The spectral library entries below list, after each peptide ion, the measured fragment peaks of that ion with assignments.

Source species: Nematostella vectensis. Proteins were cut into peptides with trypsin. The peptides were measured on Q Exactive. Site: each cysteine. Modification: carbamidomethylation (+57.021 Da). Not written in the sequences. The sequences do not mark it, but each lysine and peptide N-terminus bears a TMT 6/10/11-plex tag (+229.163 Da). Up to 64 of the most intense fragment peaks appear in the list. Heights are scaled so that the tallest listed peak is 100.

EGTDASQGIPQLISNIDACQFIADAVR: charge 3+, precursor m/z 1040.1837
[101.059,3]
[101.070,4] "Q immonium"
[109.027,4]
[111.043,6]
[113.058,4]
[115.085,11]
[125.058,9]
[133.084,5]
[141.053,15]
[143.068,5]
[143.116,4]
[155.068,89]
[173.078,19]
[175.117,25] "y1"
[198.121,9] "int PQ-CO"
[199.094,11]
[202.079,5] "int SN"
[205.104,5]
[213.109,11]
[216.095,3] "int SQ"
[226.115,81] "int PQ"
[230.167,7] "whole tag"
[274.183,5] "y2"
[311.203,5]
[315.162,3] "int ISN"
[339.198,51] "int IPQ"
[345.219,31] "y3"
[352.171,4]
[359.208,6] "b1"
[376.271,3]
[384.171,5]
[386.682,4]
[402.181,5]
[424.286,7]
[452.281,10] "int IPQL"
[460.245,10] "y4"
[531.281,17] "y5"
[539.310,3] "int PQLIS"
[586.405,7]
[632.299,25] "b4"
[644.363,8] "y6"
[703.336,15] "b5"
[766.434,5]
[772.354,4] "b6-H2O"
[790.367,14] "b6"
[791.431,9] "y7"
[890.428,3] "a7"
[900.416,6] "b7-H2O"
[918.423,14] "b7"
[919.500,5]
[957.435,8] "b8-H2O"
[975.444,100] "b8"
[1060.532,28] "a9"
[1079.515,10] "y9"
[1088.527,85] "b9"
[1150.551,23] "y10"
[1265.577,30] "y11"
[1313.633,6] "b11"
[1378.661,8] "y12"
[1426.719,7] "b12"
[1492.700,8] "y13"
[1579.729,21] "y14"
[1692.816,6] "y15"
[2030.994,3] "y18"
Assignment confidence: 90%

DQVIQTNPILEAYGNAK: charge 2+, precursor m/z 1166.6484
[136.075,11] "Y immonium"
[140.047,18]
[155.081,6]
[168.065,6]
[171.076,5]
[175.118,37]
[176.159,18]
[183.149,5]
[188.159,11]
[230.169,100] "whole tag"
[248.180,7]
[273.211,8]
[307.105,6]
[343.253,8]
[344.212,12]
[345.196,67] "b1"
[376.275,36] "y1"
[429.303,6] "y2-H2O"
[430.284,11] "y2-NH3"
[445.260,11] "a2"
[447.311,17] "y2"
[457.296,10]
[458.279,20]
[473.254,51] "b2"
[473.326,17]
[515.302,10]
[543.332,8]
[544.327,29] "a3"
[561.355,11] "y3"
[572.322,55] "b3"
[593.349,6]
[618.375,27] "y4"
[621.343,25]
[628.339,16]
[668.314,10]
[685.409,36] "b4"
[692.380,13]
[781.435,19] "y5"
[785.474,5] "a5"
[791.400,6]
[806.421,14]
[813.464,29] "b5"
[852.474,20] "y6"
[889.462,5]
[907.465,10]
[914.511,12] "b6"
[981.517,17] "y7"
[1006.537,9]
[1010.549,6] "b7-H2O"
[1011.530,6] "b7-NH3"
[1028.554,26] "b7"
[1094.602,14] "y8"
[1224.570,7]
[1304.739,21] "y10"
[1311.592,9]
[1418.777,8] "y11"
[1424.672,10]
[1519.808,6]
[1761.978,6]
[1809.867,6]
[2176.159,7]
[2235.229,12]
[2237.077,36]
[2315.283,9]
Assignment confidence: 99%

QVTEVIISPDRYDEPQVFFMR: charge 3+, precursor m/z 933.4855
[104.053,10] "M immonium"
[110.071,11]
[112.087,11] "R-NH3 immonium"
[115.086,8]
[120.081,53] "F immonium"
[136.075,9] "Y immonium"
[140.047,15]
[158.092,13] "y1-NH3"
[175.118,78] "y1"
[175.144,14]
[188.159,12]
[226.118,10] "int PQ"
[230.169,100] "whole tag"
[247.196,8]
[288.202,9]
[289.132,18] "y2-NH3"
[315.259,10]
[325.185,10] "int PQV"
[330.233,25] "a1"
[343.254,16]
[352.160,8]
[358.228,60] "b1"
[376.275,22]
[457.296,26] "b2"
[492.264,27]
[558.344,12] "b3"
[571.364,15]
[600.294,11] "y4"
[687.385,50] "b4"
[717.469,9]
[786.453,68] "b5"
[899.537,48] "b6"
[901.977,11]
[923.813,8]
[924.474,71] "y7"
[1012.623,22] "b7"
[1035.503,8] "y8-H2O"
[1053.515,56] "y8"
[1168.541,11] "y9"
[1221.109,15] "y20(2+)"
[1296.727,8]
[1312.154,8]
[1320.655,17]
[1331.605,16] "y10"
[1467.841,9] "b11"
[1487.706,48] "y11"
[1588.794,13]
[1682.755,10] "y13-NH3"
[1745.922,64] "b13"
[1874.962,31] "b14"
[2012.982,9] "y16"
[2072.092,10] "a16"
[2100.077,35] "b16"
[2112.056,15] "y17"
[2199.145,12] "b17"
[2242.108,8]
[2342.144,15] "y19"
[2346.211,10] "b18"
[2442.219,33]
[2570.272,11]
[2624.255,11]
[2641.306,75]
[2734.364,9]
[2781.415,16]
Assignment confidence: 99%

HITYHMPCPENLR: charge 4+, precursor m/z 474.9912
[104.053,22] "M immonium"
[110.071,100] "H immonium"
[112.087,9] "R-NH3 immonium"
[115.086,24]
[116.016,6]
[116.070,4]
[120.080,8]
[133.042,13] "C(cam) immonium"
[136.075,8] "Y immonium"
[158.092,9] "y1-NH3"
[175.118,70] "y1"
[176.159,6]
[199.107,4] "int PE-CO"
[200.138,5]
[227.102,6] "int PE"
[230.095,16] "int PC-CO"
[230.169,25] "whole tag"
[258.090,7] "int PC"
[269.106,4] "int HM"
[273.118,3]
[273.134,9] "int YH-CO"
[282.178,6] "b3-H2O(2+)"
[288.202,6] "y2"
[291.183,5] "b3(2+)"
[301.128,5] "int YH"
[339.233,15] "a1"
[341.144,6] "int PEN"
[367.227,31] "b1"
[376.274,5]
[385.217,6] "y3-NH3"
[400.274,9]
[402.175,8] "int TYH"
[402.244,19] "y3"
[416.248,4]
[432.168,3] "int YHM"
[480.311,8] "b2"
[513.276,7] "y4-H2O"
[513.358,11]
[531.287,13] "y4"
[563.348,5] "b3-H2O"
[581.358,18] "b3"
[592.319,4]
[611.313,5] "y5-NH3"
[621.308,4]
[628.339,58] "y5"
[635.306,3] "b8(2+)"
[660.425,4]
[716.424,6] "a4"
[726.411,11] "b4-H2O"
[744.421,29] "b4"
[775.453,16]
[788.367,5] "y6"
[791.368,10]
[791.438,4]
[791.503,4]
[792.433,18]
[853.485,51] "a5"
[863.470,4] "b5-H2O"
[881.480,53] "b5"
[885.422,11] "y7"
[948.497,53]
[984.526,5] "a6"
[1012.520,16] "b6"
[1241.608,4]
Assignment confidence: 99%

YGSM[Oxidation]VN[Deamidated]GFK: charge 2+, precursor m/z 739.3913
[110.071,4]
[120.081,5] "F immonium"
[133.043,2]
[136.075,6] "Y immonium"
[140.047,28]
[158.135,2]
[164.046,5]
[168.065,7]
[171.076,2]
[175.118,3]
[176.159,4]
[182.057,2]
[188.159,3]
[230.169,31] "whole tag"
[248.180,4]
[266.078,8]
[273.212,2]
[274.186,4]
[284.088,4]
[289.094,2]
[301.243,2]
[302.116,3]
[307.104,5]
[325.114,3]
[354.176,1]
[365.237,10] "a1"
[376.274,9] "y1"
[392.247,2]
[393.232,7] "b1"
[433.296,4]
[450.253,3] "b2"
[509.290,4] "a3"
[523.342,3] "y2"
[537.286,5] "b3"
[562.338,2]
[565.242,2]
[580.363,37] "y3"
[590.185,2]
[620.322,4] "b4-CH4SO"
[649.384,2]
[659.389,4]
[665.379,6]
[675.344,4]
[684.322,2] "b4"
[691.395,2]
[695.390,13] "y4"
[698.385,2]
[719.389,5] "b5-CH4SO"
[737.397,2]
[780.406,2]
[794.457,2] "y5"
[834.416,23] "b6-CH4SO"
[851.479,2]
[877.495,2] "y6-CH4SO"
[891.438,2] "b7-CH4SO"
[898.413,4] "b6"
[1021.547,5] "y8-CH4SO"
[1184.610,3]
[1238.627,2]
[1255.648,5]
[1256.645,12]
[1320.628,2]
[1413.771,100]
[1462.746,4]
Assignment confidence: 99%

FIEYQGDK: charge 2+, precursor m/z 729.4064
[100.102,2]
[101.071,1] "Q immonium"
[110.071,4]
[120.081,1] "F immonium"
[136.075,4] "Y immonium"
[140.047,4]
[158.135,5]
[173.149,2]
[175.118,2]
[175.156,2]
[176.159,14]
[188.159,9]
[219.146,2]
[229.166,3]
[230.169,100] "whole tag"
[243.133,2] "int IE"
[248.180,4]
[292.128,2] "int YQ"
[313.242,2]
[330.268,2]
[349.242,18] "a1"
[359.248,1] "y1-NH3"
[375.271,1]
[376.274,64] "y1"
[377.237,49] "b1"
[391.194,2]
[447.312,1]
[462.326,9] "a2"
[473.291,1] "y2-H2O"
[490.321,23] "b2"
[491.299,5] "y2"
[502.226,2]
[548.322,20] "y3"
[591.368,7] "a3"
[619.363,39] "b3"
[650.838,1]
[658.368,2] "y4-H2O"
[659.351,4] "y4-NH3"
[676.380,14] "y4"
[682.315,3]
[754.430,5] "a4"
[782.425,14] "b4"
[799.450,3]
[811.358,2]
[839.442,20] "y5"
[882.490,3] "a5"
[910.484,13] "b5"
[924.441,2]
[926.476,3]
[950.474,4] "b6-NH3"
[967.506,4] "b6"
[968.485,19] "y6"
[1064.539,1]
[1071.518,1]
[1081.570,15] "y7"
[1082.532,20] "b7"
[1100.543,7]
[1143.547,2]
[1228.637,10]
[1270.647,1]
[1282.653,8]
[1299.674,10]
[1300.671,59]
[1439.789,4]
Assignment confidence: 99%